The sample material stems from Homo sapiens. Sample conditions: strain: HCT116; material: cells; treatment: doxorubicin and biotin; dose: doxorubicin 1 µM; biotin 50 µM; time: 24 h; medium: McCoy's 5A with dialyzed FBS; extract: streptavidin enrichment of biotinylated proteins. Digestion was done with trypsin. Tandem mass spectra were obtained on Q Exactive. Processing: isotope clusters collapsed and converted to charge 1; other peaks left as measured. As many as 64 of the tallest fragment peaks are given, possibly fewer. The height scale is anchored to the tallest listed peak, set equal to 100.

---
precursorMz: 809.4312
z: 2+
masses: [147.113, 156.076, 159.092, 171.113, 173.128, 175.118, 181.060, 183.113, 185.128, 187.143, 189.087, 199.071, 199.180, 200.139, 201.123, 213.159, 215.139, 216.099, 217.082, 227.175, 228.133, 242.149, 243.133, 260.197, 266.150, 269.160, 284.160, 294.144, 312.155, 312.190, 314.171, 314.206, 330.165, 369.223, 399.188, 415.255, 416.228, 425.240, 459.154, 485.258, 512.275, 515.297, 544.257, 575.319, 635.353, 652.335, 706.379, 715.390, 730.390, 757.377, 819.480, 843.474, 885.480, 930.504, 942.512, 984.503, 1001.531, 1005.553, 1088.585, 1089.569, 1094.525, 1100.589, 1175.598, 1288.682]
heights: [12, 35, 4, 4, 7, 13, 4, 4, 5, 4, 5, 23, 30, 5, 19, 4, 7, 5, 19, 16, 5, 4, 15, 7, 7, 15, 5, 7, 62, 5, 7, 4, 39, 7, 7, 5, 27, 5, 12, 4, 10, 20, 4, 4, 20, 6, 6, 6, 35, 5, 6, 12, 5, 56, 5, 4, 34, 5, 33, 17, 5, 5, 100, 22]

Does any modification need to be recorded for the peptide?
No.

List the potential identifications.
ESLLSSASLSQVFLH
Estimated confidence: 0.99

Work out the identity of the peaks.
y1 (156.076), int SL-CO (173.128), int SL-H2O (183.113), a2 (189.087), b2-H2O (199.071), int LL-CO (199.180), int QV-CO (200.139), int SL (201.123), int SQ (216.099), b2 (217.082), int LL (227.175), int QV (228.133), y2 (269.160), b3-H2O (312.155), int SLL (314.206), b3 (330.165), y3 (416.228), b4-H2O (425.240), b5-H2O (512.275), y4 (515.297), y6 (730.390), b8-H2O (757.377), y7 (843.474), y8 (930.504), y9-NH3 (984.503), y9 (1001.531), y10 (1088.585), y11 (1175.598), y12 (1288.682)

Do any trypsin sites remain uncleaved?
No site was missed.

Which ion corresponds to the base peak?
Ion y11 is the peak at m/z 1175.598: the last 11 residues (SSASLSQVFLH), charge 1+.